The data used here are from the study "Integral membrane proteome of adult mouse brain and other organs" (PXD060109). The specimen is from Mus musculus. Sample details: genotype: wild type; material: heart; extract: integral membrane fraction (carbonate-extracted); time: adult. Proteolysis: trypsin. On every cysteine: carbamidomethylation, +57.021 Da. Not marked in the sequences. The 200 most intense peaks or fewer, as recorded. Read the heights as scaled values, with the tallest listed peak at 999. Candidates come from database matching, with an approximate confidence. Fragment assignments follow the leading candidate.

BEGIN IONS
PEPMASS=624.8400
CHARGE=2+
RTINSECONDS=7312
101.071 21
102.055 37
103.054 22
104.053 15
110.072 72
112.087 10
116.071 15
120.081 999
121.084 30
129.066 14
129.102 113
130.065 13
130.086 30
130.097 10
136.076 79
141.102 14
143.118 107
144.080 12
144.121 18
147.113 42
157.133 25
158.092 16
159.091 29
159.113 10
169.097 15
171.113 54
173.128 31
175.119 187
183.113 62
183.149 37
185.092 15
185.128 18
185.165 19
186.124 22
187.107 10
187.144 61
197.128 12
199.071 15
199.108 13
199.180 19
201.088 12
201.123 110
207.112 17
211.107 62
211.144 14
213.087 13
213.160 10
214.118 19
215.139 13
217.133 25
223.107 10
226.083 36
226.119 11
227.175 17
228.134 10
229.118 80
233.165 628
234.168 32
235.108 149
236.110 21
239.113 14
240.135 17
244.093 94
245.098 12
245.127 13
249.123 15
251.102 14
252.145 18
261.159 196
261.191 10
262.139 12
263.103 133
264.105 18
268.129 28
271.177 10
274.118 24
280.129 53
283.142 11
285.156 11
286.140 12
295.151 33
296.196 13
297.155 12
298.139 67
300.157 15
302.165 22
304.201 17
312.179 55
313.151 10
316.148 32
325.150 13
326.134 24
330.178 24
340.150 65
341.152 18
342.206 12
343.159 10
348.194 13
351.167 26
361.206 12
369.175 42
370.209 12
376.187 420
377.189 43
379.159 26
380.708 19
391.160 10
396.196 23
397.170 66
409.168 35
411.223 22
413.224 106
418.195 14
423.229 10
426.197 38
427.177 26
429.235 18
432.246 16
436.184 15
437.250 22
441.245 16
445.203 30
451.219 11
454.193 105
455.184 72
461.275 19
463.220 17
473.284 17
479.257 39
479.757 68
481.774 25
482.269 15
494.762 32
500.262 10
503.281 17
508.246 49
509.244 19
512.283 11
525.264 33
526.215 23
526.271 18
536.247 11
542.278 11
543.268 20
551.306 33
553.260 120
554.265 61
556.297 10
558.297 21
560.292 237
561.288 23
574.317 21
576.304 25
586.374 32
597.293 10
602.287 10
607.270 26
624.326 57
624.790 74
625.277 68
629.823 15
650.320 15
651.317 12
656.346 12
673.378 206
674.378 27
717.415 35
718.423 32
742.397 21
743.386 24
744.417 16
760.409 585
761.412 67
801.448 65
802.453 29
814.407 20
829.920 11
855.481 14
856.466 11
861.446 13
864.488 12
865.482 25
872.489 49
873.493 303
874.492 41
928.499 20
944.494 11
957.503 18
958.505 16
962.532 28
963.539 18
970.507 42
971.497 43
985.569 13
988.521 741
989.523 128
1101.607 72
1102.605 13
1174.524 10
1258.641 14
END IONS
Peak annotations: 175.12 = y1 +R, 312.18 = y2 +H, 413.22 = y3 +T, 560.29 = y4 +F, 673.38 = y5 +L, 760.41 = y6 +S, 380.71 = y6^2, 873.49 = y7 +L, 437.25 = y7^2, 988.52 = y8 +D, 494.76 = y8^2, 1101.61 = y9 +L, 551.31 = y9^2, 261.16 = b2 +FL, 376.19 = b3 +D, 576.30 = b5 +LS, 158.09 = y1-NH3, 295.15 = y2-NH3, 396.20 = y3-NH3, 542.28 = y4-H2O, 543.27 = y4-NH3, 656.35 = y5-NH3, 742.40 = y6-H2O, 743.39 = y6-NH3, 855.48 = y7-H2O, 856.47 = y7-NH3, 970.51 = y8-H2O, 971.50 = y8-NH3, 558.30 = b5-H2O, 233.17 = a2, 348.19 = a3, 173.13 = int. LS-CO, 183.11 = int. LS-H2O, 201.12 = int. LS, 229.12 = int. LD, 239.11 = int. TH, 249.12 = int. FT, 298.14 = int. DLS-H2O, 316.15 = int. DLS, 429.24 = int. LDLS, 461.28 = int. LSLF, 110.07 = imm(H), 112.09 = imm(R-NH3), 120.08 = imm(F), 121.08 = imm(F) M+1, 234.17 = a2 M+1, 377.19 = b3 M+1, 674.38 = y5 M+1, 761.41 = y6 M+1, 874.49 = y7 M+1, 989.52 = y8 M+1, 1102.61 = y9 M+1
Candidates, best first:
#1 FLDLSLFTHR | very high
PTMs: none
Formula: C59H89N15O15
Calculated mass: 1247.6663 Da
Precursor error: -0.6 ppm
Explained intensity: 60%
Bond coverage: 9 of 9
Protein: Monocarboxylate transporter 1 (Slc16a1, P53986)
Location: 245-254
Order not fixed by the main ion series: none